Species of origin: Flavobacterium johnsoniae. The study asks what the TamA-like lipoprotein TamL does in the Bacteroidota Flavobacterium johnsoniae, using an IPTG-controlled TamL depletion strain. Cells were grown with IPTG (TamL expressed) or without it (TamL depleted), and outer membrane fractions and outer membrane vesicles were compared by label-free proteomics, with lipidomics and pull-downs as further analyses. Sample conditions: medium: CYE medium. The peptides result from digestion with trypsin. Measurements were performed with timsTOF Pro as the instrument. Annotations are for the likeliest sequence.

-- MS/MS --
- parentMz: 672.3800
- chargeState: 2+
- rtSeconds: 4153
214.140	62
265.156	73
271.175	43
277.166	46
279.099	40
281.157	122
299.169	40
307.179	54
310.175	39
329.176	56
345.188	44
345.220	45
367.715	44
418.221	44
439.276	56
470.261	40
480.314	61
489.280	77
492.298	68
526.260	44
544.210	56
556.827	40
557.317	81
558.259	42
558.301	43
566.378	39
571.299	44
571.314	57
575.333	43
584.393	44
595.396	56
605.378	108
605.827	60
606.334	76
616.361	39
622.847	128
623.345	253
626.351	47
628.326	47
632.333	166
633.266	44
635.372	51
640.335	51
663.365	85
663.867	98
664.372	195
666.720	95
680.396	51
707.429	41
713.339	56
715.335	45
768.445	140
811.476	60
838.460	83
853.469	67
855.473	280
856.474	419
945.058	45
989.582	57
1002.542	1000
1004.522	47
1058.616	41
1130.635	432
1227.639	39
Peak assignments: y3 +GLR = 345.220, y4 +F = 492.298, y5 +L = 605.378, y6 +Y = 768.445, y7 +S = 855.473, y8 +F = 1002.542, y9 +K = 1130.635, y10²⁺ +N = 622.847, b4 = 489.280, y2-NH3 = 271.175, y7-NH3 = 838.460, y9-NH3²⁺ = 557.317, y10-NH3 = 1227.639, b5-H2O = 558.301, b7-NH3²⁺ = 418.221, precursor-H2O²⁺ = 663.365, precursor-NH3²⁺ = 663.867
Candidate sequences:
- VNKFSYLFGLR | almost certain
Chemical formula: C65H98N16O15 | Precursor error: +4.2 ppm | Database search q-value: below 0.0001 | Observed mass: 1342.745 Da